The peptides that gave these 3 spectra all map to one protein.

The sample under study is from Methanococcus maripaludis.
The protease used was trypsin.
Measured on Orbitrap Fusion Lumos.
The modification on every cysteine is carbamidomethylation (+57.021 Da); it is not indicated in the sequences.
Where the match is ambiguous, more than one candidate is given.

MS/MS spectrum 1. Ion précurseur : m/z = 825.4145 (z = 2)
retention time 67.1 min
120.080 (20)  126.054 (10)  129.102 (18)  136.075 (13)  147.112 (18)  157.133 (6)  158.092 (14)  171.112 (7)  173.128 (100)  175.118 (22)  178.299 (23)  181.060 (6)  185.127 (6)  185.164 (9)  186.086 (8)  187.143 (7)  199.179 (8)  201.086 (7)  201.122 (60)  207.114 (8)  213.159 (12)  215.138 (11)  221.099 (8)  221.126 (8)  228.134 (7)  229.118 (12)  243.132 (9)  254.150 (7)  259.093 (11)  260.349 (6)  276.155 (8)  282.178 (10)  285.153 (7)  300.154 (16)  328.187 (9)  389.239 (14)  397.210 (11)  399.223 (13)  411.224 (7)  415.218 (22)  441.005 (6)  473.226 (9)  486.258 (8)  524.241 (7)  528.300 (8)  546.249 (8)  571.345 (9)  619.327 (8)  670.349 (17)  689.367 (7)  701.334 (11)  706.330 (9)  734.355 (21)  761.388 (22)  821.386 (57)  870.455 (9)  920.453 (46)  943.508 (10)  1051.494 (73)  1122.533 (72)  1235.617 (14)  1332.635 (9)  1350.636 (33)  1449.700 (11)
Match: SLVDLAMVSDTELEK (99%)
Fragment annotation:
120.080 (20)[?]  126.054 (10)[?]  129.102 (18)[y_1-H2O]  136.075 (13)[?]  147.112 (18)[y_1]  157.133 (6)[int(LA-CO)]  158.092 (14)[?]  171.112 (7)[?]  173.128 (100)[a_2]  175.118 (22)[?]  178.299 (23)[?]  181.060 (6)[?]  185.127 (6)[int(LA)]  185.164 (9)[int(LV-CO)]  186.086 (8)[?]  187.143 (7)[?]  199.179 (8)[?]  201.086 (7)[?]  201.122 (60)[b_2]  207.114 (8)[?]  213.159 (12)[int(LV)]  215.138 (11)[int(EL-CO)]  221.099 (8)[?]  221.126 (8)[?]  228.134 (7)[?]  229.118 (12)[int(DL)]  243.132 (9)[int(EL)]  254.150 (7)[?]  259.093 (11)[?]  260.349 (6)[?]  276.155 (8)[y_2]  282.178 (10)[b_3-H2O]  285.153 (7)[?]  300.154 (16)[int(DLA)]  328.187 (9)[int(LVD)]  389.239 (14)[y_3]  397.210 (11)[b_4-H2O]  399.223 (13)[int(VDLA)]  411.224 (7)[?]  415.218 (22)[b_4]  441.005 (6)[?]  473.226 (9)[int(TELE)]  486.258 (8)[?]  524.241 (7)[?]  528.300 (8)[b_5]  546.249 (8)[?]  571.345 (9)[?]  619.327 (8)[y_5]  670.349 (17)[?]  689.367 (7)[?]  701.334 (11)[?]  706.330 (9)[?]  734.355 (21)[y_6]  761.388 (22)[?]  821.386 (57)[y_7]  870.455 (9)[?]  920.453 (46)[y_8]  943.508 (10)[?]  1051.494 (73)[y_9]  1122.533 (72)[y_10]  1235.617 (14)[y_11]  1332.635 (9)[y_12-H2O]  1350.636 (33)[y_12]  1449.700 (11)[y_13]

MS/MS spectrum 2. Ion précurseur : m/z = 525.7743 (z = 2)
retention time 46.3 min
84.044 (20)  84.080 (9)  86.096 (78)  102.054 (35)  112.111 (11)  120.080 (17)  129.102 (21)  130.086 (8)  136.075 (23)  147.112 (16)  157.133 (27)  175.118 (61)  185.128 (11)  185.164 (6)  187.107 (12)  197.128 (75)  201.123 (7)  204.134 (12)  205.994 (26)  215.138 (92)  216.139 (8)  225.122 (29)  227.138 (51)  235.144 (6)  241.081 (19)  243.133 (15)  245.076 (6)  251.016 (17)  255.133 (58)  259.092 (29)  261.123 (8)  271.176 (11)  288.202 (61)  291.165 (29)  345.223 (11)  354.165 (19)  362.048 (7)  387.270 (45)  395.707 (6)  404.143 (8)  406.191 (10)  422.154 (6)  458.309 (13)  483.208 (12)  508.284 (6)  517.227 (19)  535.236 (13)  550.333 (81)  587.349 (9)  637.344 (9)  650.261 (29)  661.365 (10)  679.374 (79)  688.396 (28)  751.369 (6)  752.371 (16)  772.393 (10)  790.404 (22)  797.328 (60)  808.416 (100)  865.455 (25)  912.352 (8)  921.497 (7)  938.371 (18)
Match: ELEEYVLR (99%)
Fragment annotation:
84.044 (20)[immonium E-H2O]  84.080 (9)[?]  86.096 (78)[immonium L/I]  102.054 (35)[a_1]  112.111 (11)[?]  120.080 (17)[?]  129.102 (21)[?]  130.086 (8)[?]  136.075 (23)[immonium Y]  147.112 (16)[?]  157.133 (27)[?]  175.118 (61)[y_1]  185.128 (11)[?]  185.164 (6)[?]  187.107 (12)[?]  197.128 (75)[?]  201.123 (7)[?]  204.134 (12)[?]  205.994 (26)[?]  215.138 (92)[a_2]  216.139 (8)[a_2 M+1]  225.122 (29)[b_2-H2O]  227.138 (51)[?]  235.144 (6)[?]  241.081 (19)[int(EE-H2O)]  243.133 (15)[b_2]  245.076 (6)[?]  251.016 (17)[?]  255.133 (58)[?]  259.092 (29)[int(EE)]  261.123 (8)[?]  271.176 (11)[y_2-NH3]  288.202 (61)[y_2]  291.165 (29)[?]  345.223 (11)[?]  354.165 (19)[b_3-H2O]  362.048 (7)[?]  387.270 (45)[y_3]  395.707 (6)[y_6-H2O(2+)]  404.143 (8)[int(EEY-H2O)]  406.191 (10)[?]  422.154 (6)[int(EEY)]  458.309 (13)[?]  483.208 (12)[b_4-H2O]  508.284 (6)[?]  517.227 (19)[?]  535.236 (13)[int(LEEY)]  550.333 (81)[y_4]  587.349 (9)[?]  637.344 (9)[?]  650.261 (29)[?]  661.365 (10)[y_5-H2O]  679.374 (79)[y_5]  688.396 (28)[?]  751.369 (6)[?]  752.371 (16)[?]  772.393 (10)[?]  790.404 (22)[y_6-H2O]  797.328 (60)[?]  808.416 (100)[y_6]  865.455 (25)[?]  912.352 (8)[?]  921.497 (7)[y_7]  938.371 (18)[?]

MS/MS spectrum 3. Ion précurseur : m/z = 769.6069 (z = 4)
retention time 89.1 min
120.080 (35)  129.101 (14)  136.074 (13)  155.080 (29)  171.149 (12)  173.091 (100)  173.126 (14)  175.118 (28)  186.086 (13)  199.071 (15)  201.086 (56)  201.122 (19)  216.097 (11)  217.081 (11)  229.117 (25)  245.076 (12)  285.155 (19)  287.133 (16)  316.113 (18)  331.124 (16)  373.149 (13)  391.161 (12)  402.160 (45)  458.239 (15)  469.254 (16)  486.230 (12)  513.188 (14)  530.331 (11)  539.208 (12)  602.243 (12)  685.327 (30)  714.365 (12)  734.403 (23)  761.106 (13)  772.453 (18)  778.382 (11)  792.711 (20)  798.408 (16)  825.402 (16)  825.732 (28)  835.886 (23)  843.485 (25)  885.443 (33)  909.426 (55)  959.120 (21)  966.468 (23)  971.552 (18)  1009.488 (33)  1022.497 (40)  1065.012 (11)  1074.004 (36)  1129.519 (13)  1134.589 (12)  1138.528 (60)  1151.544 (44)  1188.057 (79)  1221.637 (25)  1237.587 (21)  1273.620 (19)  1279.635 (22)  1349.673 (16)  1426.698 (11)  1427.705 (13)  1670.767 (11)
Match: AEDTNAVVEESLFDEFKEHSISEFFR (99%)
Fragment annotation:
120.080 (35)[immonium F]  129.101 (14)[?]  136.074 (13)[?]  155.080 (29)[?]  171.149 (12)[?]  173.091 (100)[a_2]  173.126 (14)[int(SL-CO)]  175.118 (28)[y_1]  186.086 (13)[int(NA)]  199.071 (15)[int(DT-H2O)]  201.086 (56)[b_2]  201.122 (19)[int(SL)]  216.097 (11)[int(TN)]  217.081 (11)[int(DT)]  229.117 (25)[int(VE)]  245.076 (12)[int(ED)]  285.155 (19)[int(NAV)]  287.133 (16)[int(TNA)]  316.113 (18)[b_3]  331.124 (16)[int(DTN)]  373.149 (13)[?]  391.161 (12)[?]  402.160 (45)[int(DTNA)]  458.239 (15)[?]  469.254 (16)[y_3]  486.230 (12)[?]  513.188 (14)[b_5-H2O]  530.331 (11)[?]  539.208 (12)[int(FDEF)]  602.243 (12)[b_6]  685.327 (30)[y_5]  714.365 (12)[?]  734.403 (23)[?]  761.106 (13)[?]  772.453 (18)[?]  778.382 (11)[y_12(2+)]  792.711 (20)[?]  798.408 (16)[y_6]  825.402 (16)[y_20(3+)]  825.732 (28)[y_20(3+) M+1]  835.886 (23)[y_13(2+)]  843.485 (25)[?]  885.443 (33)[y_7]  909.426 (55)[y_14(2+)]  959.120 (21)[y_24(3+)]  966.468 (23)[?]  971.552 (18)[?]  1009.488 (33)[y_16(2+)]  1022.497 (40)[y_8]  1065.012 (11)[y_17-H2O(2+)]  1074.004 (36)[y_17(2+)]  1129.519 (13)[y_18-H2O(2+)]  1134.589 (12)[?]  1138.528 (60)[y_18(2+)]  1151.544 (44)[y_9]  1188.057 (79)[y_19(2+)]  1221.637 (25)[?]  1237.587 (21)[y_20(2+)]  1273.620 (19)[?]  1279.635 (22)[y_10]  1349.673 (16)[?]  1426.698 (11)[y_11]  1427.705 (13)[y_11 M+1]  1670.767 (11)[y_13]

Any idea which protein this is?
Type 2 DNA topoisomerase 6 subunit B (top6B, A0A2L1C7T4).

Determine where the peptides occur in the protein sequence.
AEDTNAVVEESLFDEFKEHSISEFFR (8-33), ELEEYVLR (283-290), SLVDLAMVSDTELEK (418-432).

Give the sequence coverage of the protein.
49 of its 670 residues (7%).